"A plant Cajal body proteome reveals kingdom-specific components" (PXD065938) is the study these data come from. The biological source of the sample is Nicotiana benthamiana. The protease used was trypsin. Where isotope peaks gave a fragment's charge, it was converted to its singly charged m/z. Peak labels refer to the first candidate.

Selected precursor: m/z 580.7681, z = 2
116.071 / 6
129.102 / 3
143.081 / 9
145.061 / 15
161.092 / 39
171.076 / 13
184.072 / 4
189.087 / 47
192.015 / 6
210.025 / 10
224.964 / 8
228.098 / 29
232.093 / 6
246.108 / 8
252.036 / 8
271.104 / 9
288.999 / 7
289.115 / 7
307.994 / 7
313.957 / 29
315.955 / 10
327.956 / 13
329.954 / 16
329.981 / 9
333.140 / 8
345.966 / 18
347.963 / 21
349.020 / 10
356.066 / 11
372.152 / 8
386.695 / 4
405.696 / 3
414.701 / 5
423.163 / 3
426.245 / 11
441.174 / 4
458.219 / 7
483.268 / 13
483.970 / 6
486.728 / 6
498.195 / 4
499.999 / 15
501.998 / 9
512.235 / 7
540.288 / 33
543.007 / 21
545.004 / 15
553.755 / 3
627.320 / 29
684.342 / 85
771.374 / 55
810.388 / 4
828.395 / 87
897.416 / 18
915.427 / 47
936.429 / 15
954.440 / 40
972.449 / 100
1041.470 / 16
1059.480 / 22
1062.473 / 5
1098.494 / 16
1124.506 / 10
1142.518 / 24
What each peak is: {"y(4)": 426.245, "y(5) +G": 483.268, "y(6) +G": 540.288, "y(7) +S": 627.320, "y(8) +G": 684.342, "y(9) +S": 771.374, "y(10) +G": 828.395, "y(10)++": 414.701, "y(11) +S": 915.427, "y(11)++": 458.219, "y(12) +G": 972.449, "y(12)++": 486.728, "y(13) +S": 1059.480, "b(2) +TS": 189.087, "b(3) +G": 246.108, "b(4) +S": 333.140, "y(10)-H2O": 810.388, "y(10)-H2O++": 405.696, "y(11)-H2O": 897.416, "y(12)-H2O": 954.440, "y(13)-H2O": 1041.470, "b(2)-H2O": 171.076, "b(3)-H2O": 228.098, "b(5)-H2O": 372.152, "a(2)": 161.092, "internal SG": 145.061, "internal SGS": 232.093, "internal SGSG": 289.115}
Candidate sequences:
1. TSGSGSGSGGPGPR - 99%
PTMs: none
Theoretical neutral mass: 1159.5218 Da
Mass error: -0.1 ppm
Share of listed intensity explained: 67%
Backbone bonds with an ion: 10 of 13
Neutral mass: 1159.522 Da